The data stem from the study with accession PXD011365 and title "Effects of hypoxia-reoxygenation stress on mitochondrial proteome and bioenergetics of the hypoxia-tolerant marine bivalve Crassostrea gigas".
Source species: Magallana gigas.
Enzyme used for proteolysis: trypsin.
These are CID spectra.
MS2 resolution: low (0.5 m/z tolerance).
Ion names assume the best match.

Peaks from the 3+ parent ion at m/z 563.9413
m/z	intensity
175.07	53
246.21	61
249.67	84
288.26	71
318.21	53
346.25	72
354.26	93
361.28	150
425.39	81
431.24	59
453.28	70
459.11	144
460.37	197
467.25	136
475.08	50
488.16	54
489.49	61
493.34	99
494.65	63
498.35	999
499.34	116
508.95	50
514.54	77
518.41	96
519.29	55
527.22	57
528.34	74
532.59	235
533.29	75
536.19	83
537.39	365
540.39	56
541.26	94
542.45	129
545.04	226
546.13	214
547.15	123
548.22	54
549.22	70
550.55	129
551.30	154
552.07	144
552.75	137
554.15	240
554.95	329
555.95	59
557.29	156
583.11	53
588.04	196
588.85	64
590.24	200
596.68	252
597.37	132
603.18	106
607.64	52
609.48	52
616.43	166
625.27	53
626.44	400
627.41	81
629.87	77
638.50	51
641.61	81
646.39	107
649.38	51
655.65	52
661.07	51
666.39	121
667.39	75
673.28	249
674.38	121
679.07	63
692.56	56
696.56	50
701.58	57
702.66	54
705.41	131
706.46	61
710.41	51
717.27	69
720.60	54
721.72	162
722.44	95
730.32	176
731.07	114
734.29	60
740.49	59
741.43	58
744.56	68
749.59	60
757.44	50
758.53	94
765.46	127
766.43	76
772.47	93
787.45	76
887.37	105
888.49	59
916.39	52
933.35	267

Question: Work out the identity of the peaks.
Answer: 175.07 -> y1, 249.67 -> y4(2+), 288.26 -> y2, 318.21 -> a3, 346.25 -> b3, 459.11 -> b4, 467.25 -> b8(2+), 493.34 -> y8(2+), 498.35 -> y4, 499.34 -> y4 13C, 590.24 -> b5, 596.68 -> b10(2+), 616.43 -> y10(2+), 626.44 -> y5, 627.41 -> y5 13C, 673.28 -> y11(2+), 705.41 -> b6, 706.46 -> b6 13C, 730.32 -> y12(2+), 757.44 -> y6, 758.53 -> b13(2+), 933.35 -> b8

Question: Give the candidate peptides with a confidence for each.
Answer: VMDIMDNNMQPLIR
Certainty: 99%

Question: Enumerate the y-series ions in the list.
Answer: y1, y2, y4, y5, y6, y8, y10, y11 and y12.

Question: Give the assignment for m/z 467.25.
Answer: That's b8(2+) at m/z 467.25, in other words the first 8 residues (VMDIMDNN), charge 2+.